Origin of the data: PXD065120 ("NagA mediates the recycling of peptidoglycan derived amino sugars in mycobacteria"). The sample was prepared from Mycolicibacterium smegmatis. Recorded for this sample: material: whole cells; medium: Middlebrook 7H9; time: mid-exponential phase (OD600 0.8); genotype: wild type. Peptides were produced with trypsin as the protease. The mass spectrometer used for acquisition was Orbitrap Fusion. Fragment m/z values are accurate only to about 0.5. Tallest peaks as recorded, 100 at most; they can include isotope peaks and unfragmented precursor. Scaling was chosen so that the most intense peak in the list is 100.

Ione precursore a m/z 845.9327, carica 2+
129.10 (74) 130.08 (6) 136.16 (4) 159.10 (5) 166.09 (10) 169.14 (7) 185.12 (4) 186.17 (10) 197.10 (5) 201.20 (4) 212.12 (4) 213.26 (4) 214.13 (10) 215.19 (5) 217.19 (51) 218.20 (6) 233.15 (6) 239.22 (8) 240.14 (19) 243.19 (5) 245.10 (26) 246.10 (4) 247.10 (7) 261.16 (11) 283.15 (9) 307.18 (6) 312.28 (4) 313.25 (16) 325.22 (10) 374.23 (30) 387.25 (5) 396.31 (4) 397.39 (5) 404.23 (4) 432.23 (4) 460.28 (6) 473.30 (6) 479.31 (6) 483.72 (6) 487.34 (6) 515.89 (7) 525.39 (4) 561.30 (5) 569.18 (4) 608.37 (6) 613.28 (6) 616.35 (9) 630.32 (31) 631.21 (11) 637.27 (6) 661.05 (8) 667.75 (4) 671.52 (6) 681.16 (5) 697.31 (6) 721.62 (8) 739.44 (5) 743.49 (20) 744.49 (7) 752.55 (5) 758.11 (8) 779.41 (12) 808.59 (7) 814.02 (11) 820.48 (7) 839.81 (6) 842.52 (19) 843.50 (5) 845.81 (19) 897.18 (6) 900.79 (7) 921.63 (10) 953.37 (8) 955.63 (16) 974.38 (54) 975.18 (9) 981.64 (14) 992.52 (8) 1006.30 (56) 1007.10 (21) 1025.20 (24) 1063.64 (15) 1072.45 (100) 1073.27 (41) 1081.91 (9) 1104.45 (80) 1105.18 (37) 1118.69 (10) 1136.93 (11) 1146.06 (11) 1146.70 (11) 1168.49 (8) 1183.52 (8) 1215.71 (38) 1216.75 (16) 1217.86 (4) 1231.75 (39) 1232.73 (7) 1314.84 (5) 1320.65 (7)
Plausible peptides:
#1 NVVM(+15.99)PAAATGFAEQLR (confidence 0.90)
Mods: oxidation on M4; Chemical formula: C73H119N21O23S; Calculated mass: 1689.8508 Da; Precursor mass error: +0.0 ppm; Intensity explained: 13%; Cleavages seen: 9 of 15; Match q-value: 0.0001; Neutral mass: 1689.851 Da; Residues the ladder does not order: N1-V2, P5-A6, G10-F11, E13-R16
Assignments: 186.17 a2 | 197.10 b2-NH3 | 214.13 b2 | 313.25 b3 | 432.23 a4 | 460.28 b4 | 616.35 y5 | 671.52 a7 | 739.44 y14^2 | 752.55 b8-H2O | 820.48 y7 | 921.63 y8 | 992.52 y9 | 1063.64 y10 | 1118.69 a12 | 1146.70 b12 | 1231.75 y12 | 1232.73 y12 M+1